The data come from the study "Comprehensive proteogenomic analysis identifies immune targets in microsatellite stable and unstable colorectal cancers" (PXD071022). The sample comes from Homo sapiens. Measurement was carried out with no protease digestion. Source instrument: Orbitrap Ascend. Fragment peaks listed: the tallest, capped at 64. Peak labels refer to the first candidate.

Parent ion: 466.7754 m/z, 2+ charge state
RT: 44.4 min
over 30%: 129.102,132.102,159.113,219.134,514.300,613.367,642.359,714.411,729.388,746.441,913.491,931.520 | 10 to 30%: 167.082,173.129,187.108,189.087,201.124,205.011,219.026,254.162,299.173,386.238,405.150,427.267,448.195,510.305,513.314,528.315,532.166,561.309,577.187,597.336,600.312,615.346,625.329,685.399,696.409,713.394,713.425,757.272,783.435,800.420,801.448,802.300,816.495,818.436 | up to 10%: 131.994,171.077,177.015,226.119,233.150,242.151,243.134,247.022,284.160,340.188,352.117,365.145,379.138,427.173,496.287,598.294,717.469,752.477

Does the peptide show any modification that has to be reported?
Modifications to report: none.

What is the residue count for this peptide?
The peptide is 9 residues long.

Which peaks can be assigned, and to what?
ion	m/z
y1	132.102
y2	219.134
y7	746.441
b2	187.108
b4	386.238
b5	514.300
b6	613.367
b7	714.411
b8	801.448
y2-H2O	201.124
b5-H2O	496.287
b7-H2O	696.409
b8-H2O	783.435
a2	159.113
int(AQV)	299.173
int(VKAQ)	427.267

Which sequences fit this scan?
SVKAQVTSL
Confidence: 0.99

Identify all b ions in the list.
b2, b4, b5, b6, b7 and b8.

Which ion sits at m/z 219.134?
m/z: 219.134 | Ion: y2 | Description: the last 2 residues (SL), charge 1+

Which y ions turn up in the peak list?
y1, y2 and y7.

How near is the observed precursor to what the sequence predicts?
Calc. m/z 466.7742, error +2.6 ppm.